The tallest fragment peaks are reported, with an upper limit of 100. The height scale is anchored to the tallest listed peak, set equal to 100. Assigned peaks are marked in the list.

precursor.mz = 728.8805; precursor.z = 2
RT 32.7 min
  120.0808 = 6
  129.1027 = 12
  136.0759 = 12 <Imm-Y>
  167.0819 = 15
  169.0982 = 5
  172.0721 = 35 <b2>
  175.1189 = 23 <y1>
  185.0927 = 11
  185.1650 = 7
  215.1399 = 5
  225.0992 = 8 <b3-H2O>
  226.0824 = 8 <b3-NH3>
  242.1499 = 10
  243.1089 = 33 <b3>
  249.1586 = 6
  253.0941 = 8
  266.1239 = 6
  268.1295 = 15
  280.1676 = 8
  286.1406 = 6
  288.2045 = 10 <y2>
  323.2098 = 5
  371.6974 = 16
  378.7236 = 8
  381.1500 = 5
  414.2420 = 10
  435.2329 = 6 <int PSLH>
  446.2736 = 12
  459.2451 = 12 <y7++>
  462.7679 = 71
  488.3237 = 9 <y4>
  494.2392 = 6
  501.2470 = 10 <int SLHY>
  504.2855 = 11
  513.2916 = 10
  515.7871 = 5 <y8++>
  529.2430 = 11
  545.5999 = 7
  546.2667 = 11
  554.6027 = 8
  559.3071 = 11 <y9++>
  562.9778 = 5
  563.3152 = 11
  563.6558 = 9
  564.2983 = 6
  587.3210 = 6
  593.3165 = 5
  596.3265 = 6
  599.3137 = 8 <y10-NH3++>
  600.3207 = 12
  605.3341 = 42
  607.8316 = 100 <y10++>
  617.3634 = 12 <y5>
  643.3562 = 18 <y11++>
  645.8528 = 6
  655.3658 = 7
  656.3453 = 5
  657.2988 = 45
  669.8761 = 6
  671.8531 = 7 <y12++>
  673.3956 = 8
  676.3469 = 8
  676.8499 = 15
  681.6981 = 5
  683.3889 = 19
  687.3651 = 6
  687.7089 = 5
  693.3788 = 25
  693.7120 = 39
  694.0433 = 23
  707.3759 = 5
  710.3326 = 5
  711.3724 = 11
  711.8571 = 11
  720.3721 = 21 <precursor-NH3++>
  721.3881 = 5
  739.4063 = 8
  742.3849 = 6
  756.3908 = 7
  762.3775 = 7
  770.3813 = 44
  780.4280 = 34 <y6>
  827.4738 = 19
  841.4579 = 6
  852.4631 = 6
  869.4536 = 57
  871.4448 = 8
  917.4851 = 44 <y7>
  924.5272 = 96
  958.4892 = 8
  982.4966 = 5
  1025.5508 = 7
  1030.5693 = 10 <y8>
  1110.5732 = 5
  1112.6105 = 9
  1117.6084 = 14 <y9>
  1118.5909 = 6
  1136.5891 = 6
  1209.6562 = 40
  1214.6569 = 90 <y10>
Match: NGAPSLHYESILR
Estimated probability: 0.99
PTMs: none | Monoisotopic mass: 1455.7470 Da | Share of listed intensity explained: 35% | Backbone bonds with an ion: 11 of 12 | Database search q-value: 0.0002 | Observed mass: 1455.746 Da | Stretches of unproven order: S10-I11

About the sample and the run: Cleaved with trypsin. How were the spectra acquired? On LTQ Orbitrap Elite, using HCD.